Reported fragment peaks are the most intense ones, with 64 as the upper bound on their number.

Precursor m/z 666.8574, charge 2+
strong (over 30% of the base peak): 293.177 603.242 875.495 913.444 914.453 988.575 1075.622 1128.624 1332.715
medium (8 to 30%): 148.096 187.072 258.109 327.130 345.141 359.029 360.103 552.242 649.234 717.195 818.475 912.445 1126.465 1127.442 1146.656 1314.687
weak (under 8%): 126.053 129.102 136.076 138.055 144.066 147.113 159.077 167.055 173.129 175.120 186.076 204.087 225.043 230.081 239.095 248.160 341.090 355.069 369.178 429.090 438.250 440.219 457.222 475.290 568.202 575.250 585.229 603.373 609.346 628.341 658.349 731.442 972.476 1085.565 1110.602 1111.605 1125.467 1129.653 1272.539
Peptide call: DAASLGSQKGGITK (confidence 0.99)
Formula: C55H97N17O21; Calculated monoisotopic mass: 1331.7045 Da; Error: -3.2 ppm; Matched intensity: 45%; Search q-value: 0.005; Protein: Dedicator of cytokinesis protein 9 (DOCK9, Q9BZ29); Taxon: Homo sapiens; Observed mass: 1331.700 Da; Residues the ladder does not order: Q8-K9
Peak labels: 129.102 [y1-18], 147.113 [y1], 159.077 [a2], 187.072 [b2], 248.160 [y2], 258.109 [b3], 327.130 [b4-18], 345.141 [b4], 438.250 [y9^2], 440.219 [b5-18], 475.290 [y5], 609.346 [y13^2], 658.349 [parent-17^2], 731.442 [y7], 818.475 [y8], 875.495 [y9], 972.476 [b11], 988.575 [y10], 1075.622 [y11], 1085.565 [b12], 1128.624 [y12-18], 1146.656 [y12], 1332.715 [parent]

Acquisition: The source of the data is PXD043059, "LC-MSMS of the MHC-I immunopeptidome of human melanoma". The sample under study is from Homo sapiens. Sample conditions: extract: MHC class I immunoprecipitated peptides. The peptides were analyzed without enzymatic digestion. MS used: orbitrap.